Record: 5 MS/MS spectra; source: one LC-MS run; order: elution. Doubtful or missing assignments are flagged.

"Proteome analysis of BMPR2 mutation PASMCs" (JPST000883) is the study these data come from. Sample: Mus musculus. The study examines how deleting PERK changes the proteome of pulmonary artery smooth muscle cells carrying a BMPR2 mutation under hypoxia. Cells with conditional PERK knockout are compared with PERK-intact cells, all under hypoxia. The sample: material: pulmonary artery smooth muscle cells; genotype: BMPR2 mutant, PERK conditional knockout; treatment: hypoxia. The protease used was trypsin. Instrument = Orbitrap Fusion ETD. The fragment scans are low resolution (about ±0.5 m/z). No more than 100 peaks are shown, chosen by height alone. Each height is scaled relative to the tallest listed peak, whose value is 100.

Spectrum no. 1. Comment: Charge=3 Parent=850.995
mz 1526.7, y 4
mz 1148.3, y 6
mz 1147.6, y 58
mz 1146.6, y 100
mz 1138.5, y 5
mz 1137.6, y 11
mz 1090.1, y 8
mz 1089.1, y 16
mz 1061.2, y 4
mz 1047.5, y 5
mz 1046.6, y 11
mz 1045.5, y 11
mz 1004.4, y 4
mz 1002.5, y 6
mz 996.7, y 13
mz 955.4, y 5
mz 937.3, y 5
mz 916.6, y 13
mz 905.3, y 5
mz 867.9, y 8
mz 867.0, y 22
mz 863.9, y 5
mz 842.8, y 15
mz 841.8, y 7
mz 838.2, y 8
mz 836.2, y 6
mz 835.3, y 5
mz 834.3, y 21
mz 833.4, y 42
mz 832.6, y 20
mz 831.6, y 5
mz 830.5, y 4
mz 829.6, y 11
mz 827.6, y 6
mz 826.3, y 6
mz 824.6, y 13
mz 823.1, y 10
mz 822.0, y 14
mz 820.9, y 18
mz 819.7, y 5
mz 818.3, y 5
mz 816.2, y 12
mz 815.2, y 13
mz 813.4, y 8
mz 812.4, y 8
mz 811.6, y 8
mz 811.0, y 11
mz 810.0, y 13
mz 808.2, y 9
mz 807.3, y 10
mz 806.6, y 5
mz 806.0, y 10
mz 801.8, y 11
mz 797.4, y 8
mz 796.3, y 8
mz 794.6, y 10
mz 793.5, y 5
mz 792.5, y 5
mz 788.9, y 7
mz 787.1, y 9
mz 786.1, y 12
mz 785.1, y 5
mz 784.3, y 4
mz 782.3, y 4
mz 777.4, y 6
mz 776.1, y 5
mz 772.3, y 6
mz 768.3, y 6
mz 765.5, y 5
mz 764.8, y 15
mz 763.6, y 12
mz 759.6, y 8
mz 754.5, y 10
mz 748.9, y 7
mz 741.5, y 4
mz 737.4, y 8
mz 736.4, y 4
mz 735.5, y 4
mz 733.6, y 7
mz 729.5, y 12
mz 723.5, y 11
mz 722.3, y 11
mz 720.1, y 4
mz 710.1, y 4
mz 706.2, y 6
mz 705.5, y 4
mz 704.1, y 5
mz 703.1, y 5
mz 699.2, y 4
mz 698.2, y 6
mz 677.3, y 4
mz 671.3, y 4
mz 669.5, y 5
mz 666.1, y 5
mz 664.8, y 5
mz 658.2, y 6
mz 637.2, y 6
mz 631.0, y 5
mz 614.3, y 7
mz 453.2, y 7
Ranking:
- C[Carbamidomethyl]VN[Deamidated]GQC[Carbamidomethyl]VC[Carbamidomethyl]DEGYTGEDC[Carbamidomethyl]SQRR - 0.80
- C[Carbamidomethyl]VNGQ[Deamidated]C[Carbamidomethyl]VC[Carbamidomethyl]DEGYTGEDC[Carbamidomethyl]SQRR - 0.10
- anything else - 0.10
Fragment assignments (first sequence):
m/z 722.3: b12++
m/z 729.5: y12++
m/z 764.8: y19+++
m/z 801.8: b14++
m/z 867.0: y14++
m/z 916.6: y15++
m/z 996.7: y16++
m/z 1089.1: y18++
m/z 1137.6: y19-H2O++
m/z 1146.6: y19++

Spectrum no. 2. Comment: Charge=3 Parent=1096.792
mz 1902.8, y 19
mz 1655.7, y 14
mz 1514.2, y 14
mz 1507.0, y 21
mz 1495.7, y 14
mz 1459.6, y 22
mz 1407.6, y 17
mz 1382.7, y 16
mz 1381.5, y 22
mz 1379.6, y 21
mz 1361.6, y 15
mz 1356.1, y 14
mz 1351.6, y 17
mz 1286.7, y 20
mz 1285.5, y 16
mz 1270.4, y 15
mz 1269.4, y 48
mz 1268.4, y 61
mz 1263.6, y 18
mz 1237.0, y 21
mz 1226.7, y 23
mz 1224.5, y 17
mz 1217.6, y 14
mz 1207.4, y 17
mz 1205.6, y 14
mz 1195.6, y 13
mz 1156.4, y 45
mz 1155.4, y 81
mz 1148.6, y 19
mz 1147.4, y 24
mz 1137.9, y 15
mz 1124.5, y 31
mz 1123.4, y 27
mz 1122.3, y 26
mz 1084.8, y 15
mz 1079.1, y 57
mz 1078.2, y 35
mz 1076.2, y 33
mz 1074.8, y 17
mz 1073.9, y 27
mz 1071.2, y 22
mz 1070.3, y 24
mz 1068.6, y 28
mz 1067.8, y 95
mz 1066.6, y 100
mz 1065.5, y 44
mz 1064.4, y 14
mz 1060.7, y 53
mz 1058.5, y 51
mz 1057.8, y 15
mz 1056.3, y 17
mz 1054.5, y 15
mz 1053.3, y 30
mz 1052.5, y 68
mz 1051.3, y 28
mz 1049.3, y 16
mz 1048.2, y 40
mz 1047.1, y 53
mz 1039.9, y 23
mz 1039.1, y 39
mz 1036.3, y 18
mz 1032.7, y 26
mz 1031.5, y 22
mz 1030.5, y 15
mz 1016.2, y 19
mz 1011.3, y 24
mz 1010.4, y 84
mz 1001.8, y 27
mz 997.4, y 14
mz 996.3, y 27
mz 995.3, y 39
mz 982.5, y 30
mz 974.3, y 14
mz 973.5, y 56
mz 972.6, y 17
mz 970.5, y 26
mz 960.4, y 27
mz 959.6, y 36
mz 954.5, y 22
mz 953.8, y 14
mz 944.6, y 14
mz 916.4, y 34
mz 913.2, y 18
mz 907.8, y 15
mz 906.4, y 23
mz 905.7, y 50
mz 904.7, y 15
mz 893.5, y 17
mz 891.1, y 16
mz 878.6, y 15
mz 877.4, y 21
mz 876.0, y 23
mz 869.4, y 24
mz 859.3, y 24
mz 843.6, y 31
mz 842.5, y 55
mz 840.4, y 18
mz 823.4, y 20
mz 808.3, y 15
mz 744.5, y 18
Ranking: not identified

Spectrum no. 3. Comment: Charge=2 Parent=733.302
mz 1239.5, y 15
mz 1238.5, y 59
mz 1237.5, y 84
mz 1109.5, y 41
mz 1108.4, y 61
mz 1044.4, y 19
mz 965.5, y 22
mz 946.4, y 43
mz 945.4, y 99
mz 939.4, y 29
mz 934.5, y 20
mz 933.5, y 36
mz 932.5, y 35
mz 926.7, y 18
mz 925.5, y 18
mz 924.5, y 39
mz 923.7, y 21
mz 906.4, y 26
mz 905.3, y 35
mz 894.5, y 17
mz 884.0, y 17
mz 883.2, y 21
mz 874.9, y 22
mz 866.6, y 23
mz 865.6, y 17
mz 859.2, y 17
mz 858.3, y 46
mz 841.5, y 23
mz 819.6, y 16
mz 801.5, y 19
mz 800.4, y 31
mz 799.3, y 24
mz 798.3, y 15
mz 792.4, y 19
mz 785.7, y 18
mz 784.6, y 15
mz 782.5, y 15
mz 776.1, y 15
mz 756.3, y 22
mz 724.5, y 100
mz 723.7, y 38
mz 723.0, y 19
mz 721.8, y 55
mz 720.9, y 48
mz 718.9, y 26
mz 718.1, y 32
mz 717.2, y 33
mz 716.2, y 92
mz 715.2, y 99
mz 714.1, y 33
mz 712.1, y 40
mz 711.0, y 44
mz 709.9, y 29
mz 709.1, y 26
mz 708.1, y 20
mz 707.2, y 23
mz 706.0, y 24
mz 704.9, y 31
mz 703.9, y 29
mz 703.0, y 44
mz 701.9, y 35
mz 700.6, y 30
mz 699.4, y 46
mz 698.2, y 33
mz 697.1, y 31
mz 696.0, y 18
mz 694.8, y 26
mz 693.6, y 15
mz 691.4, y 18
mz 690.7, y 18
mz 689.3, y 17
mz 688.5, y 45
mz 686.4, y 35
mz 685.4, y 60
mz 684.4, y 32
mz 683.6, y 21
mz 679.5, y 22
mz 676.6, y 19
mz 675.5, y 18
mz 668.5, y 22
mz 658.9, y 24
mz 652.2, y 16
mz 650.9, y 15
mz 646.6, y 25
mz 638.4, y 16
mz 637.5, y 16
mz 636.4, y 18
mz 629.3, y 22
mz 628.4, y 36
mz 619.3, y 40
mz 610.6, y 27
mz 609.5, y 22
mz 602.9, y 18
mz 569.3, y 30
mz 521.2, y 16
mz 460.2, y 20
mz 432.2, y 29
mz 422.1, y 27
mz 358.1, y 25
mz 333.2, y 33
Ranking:
- VEEYSC[Carbamidomethyl]EFGSMK - 0.99
Matched intensity: 24%
Cleavage: one end was not made by the enzyme
Fragment assignments:
m/z 358.1: b3+
m/z 422.1: y4+
m/z 521.2: b4+
m/z 569.3: y5+
m/z 619.3: y10++
m/z 698.2: y6+
m/z 724.5: precursor-H2O++
m/z 858.3: y7+
m/z 859.2: y7+ isotope
m/z 945.4: y8+
m/z 946.4: y8+ isotope
m/z 1044.4: b8+
m/z 1108.4: y9+
m/z 1109.5: y9+ isotope
m/z 1237.5: y10+
m/z 1238.5: y10+ isotope

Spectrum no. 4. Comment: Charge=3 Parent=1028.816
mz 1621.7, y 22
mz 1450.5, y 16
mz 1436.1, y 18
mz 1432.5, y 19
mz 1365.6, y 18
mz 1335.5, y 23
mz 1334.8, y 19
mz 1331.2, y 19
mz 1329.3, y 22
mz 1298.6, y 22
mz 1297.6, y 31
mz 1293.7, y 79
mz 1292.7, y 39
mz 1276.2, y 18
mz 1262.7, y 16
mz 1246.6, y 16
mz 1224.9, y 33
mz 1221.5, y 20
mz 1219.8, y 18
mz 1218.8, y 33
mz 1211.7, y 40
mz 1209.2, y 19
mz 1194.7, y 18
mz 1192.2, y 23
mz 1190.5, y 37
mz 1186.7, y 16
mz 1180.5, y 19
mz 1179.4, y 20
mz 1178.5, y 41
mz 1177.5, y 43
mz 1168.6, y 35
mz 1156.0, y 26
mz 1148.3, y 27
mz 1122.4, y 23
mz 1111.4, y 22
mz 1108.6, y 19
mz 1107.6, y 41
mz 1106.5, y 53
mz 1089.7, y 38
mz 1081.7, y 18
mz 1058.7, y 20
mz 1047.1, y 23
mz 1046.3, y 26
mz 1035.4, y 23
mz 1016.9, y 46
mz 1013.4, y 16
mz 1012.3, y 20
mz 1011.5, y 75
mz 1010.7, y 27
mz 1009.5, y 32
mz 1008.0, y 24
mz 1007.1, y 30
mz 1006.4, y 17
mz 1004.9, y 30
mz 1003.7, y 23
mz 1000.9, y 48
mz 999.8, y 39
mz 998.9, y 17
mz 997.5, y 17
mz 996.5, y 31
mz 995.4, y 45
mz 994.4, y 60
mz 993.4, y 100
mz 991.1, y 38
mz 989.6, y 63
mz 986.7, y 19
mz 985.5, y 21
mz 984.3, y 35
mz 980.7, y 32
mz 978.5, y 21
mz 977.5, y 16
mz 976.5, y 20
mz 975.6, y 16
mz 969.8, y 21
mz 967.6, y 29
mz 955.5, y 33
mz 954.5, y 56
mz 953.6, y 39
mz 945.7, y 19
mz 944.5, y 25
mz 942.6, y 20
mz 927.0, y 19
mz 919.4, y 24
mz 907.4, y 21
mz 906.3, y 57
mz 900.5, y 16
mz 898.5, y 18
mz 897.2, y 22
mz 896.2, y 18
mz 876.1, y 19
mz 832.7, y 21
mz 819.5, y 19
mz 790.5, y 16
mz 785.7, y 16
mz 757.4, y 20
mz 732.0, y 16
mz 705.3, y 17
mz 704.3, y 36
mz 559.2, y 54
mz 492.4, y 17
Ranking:
- AINEAYKEDYHKSLEDALSSDTSGHFR via the M+1 peak - 0.60
- AIN[Deamidated]EAYKEDYHKSLEDALSSDTSGHFR - 0.15
- AINEAYKEDYHKSLEDALSSDTSGHFR[Deamidated] - 0.10
- anything else - 0.15
Fragment assignments (first sequence):
m/z 704.3: y6+
m/z 705.3: y6+ isotope
m/z 732.0: b12++
m/z 790.5: b7+
m/z 819.5: y7+
m/z 906.3: y8+
m/z 907.4: y8+ isotope
m/z 919.4: b8+
m/z 989.6: b17++
m/z 993.4: y9+
m/z 994.4: y9+ isotope
m/z 1004.9: y26+++
m/z 1006.4: a9+
m/z 1046.3: b18++
m/z 1089.7: b19++
m/z 1106.5: y10+
m/z 1107.6: y10+ isotope
m/z 1177.5: y11+
m/z 1190.5: b21++
m/z 1211.7: y21++
m/z 1292.7: y12+ or y22++
m/z 1621.7: y15+

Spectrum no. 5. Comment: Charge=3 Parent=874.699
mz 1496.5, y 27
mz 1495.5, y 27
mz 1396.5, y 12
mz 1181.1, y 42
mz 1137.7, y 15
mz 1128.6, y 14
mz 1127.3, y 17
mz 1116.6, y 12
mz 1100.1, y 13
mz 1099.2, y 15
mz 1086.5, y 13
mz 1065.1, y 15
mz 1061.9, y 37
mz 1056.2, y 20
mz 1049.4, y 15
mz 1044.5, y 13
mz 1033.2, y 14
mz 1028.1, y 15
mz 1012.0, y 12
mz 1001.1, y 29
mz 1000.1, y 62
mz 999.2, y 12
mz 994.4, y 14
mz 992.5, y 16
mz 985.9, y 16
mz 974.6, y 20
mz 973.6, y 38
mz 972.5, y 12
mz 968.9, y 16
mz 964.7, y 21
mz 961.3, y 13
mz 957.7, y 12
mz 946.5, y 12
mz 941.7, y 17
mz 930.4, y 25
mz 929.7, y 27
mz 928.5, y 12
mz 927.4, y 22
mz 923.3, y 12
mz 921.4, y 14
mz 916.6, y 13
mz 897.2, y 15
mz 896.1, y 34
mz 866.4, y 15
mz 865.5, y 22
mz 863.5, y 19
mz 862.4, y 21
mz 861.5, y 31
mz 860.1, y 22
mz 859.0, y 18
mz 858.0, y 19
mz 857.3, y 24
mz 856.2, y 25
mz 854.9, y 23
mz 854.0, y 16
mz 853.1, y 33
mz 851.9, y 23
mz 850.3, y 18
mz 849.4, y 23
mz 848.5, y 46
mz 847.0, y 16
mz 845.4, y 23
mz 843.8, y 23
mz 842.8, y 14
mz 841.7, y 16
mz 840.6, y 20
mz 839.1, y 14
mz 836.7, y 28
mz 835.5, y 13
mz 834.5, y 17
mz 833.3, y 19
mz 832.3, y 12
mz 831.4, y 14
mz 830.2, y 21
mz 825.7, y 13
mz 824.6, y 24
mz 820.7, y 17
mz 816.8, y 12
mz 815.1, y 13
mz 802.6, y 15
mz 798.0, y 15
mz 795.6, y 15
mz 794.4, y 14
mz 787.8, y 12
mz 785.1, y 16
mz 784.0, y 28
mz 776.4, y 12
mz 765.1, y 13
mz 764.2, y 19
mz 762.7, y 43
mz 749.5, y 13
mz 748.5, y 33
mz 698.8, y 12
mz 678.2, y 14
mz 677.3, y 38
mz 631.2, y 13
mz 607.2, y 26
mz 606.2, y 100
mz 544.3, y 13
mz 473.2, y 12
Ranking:
- VYDYYETDEFAVAEYSAPC[Carbamidomethyl]SKD - 0.90
Matched intensity: 32%
Cleavage: one end was not made by the enzyme
Fragment assignments:
m/z 606.2: y5+
m/z 607.2: y5+ isotope
m/z 677.3: y6+
m/z 678.2: y6+ isotope
m/z 698.8: b11++
m/z 748.5: b12++
m/z 764.2: y7+
m/z 784.0: b13++
m/z 833.3: b6+
m/z 848.5: b14++
m/z 927.4: y8+
m/z 928.5: y8+ isotope
m/z 973.6: b16++
m/z 1000.1: b17-H2O++
m/z 1049.4: b8+
m/z 1056.2: y9+
m/z 1127.3: y10+
m/z 1137.7: b19++
m/z 1181.1: b20++
m/z 1396.5: b11+
m/z 1495.5: b12+
m/z 1496.5: b12+ isotope